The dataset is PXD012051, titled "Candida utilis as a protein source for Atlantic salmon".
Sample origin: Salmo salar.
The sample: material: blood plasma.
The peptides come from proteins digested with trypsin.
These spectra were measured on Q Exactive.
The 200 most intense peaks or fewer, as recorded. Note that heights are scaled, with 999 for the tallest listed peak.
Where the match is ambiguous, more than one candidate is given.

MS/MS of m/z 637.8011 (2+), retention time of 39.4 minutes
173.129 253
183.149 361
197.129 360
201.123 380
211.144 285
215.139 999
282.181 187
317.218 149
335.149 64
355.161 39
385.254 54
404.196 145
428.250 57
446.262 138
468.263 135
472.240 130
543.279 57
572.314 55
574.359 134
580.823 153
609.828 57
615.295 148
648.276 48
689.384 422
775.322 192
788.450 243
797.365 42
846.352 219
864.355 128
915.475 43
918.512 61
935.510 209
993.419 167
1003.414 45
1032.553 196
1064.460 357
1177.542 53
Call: PLAFASSHEC(cam)R
Est. probability: 0.99
Close rivals: -
Elemental formula: C54H83N17O17S
Precursor error: +0.2 ppm
Bonds covered: 6 of 10
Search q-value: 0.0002
Order taken from the database: S6-E9, C10-R11
Peak annotations: 335.149 (y2); 775.322 (y6); 846.352 (y7); 993.419 (y8); 1064.460 (y9); 1177.542 (y10); 211.144 (b2); 282.181 (b3); 183.149 (a2)